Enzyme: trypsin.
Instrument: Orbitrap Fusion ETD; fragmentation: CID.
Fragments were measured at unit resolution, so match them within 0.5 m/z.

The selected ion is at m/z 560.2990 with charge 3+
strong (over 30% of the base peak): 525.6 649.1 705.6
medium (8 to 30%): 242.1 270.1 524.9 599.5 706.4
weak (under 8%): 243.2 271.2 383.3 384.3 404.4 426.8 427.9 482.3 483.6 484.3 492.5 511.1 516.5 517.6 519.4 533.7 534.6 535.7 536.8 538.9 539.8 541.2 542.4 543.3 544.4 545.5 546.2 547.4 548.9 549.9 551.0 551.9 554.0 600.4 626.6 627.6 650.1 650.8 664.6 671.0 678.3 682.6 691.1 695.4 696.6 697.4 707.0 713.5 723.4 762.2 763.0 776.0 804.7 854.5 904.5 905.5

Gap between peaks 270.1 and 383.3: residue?
They sit 113.2 apart, and that matches leucine or isoleucine (L/I) (residue mass 113.1).

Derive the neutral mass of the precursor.
Computed: 1677.875 Da. Method: (m/z − 1.00728) × 3.

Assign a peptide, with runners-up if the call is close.
(cam)-VLLVVDEPHTDWAK (confidence 0.85)

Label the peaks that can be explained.
519.4: y4; 427.9: y7++; 492.5: y8++; 549.9: y9++; 599.5: y10++; 649.1: y11++; 705.6: y12++; 270.1: b2; 383.3: b3; 482.3: b4; 242.1: a2; 384.3: b3 13C

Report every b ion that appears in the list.
b2, b3 and b4.

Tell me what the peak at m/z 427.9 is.
The m/z 427.9 peak is y7++, meaning the last 7 residues (PHTDWAK), charge 2+.

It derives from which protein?
Synapsin-2 (Syn2, Q64332), residues 116 to 129.

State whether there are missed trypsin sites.
None present.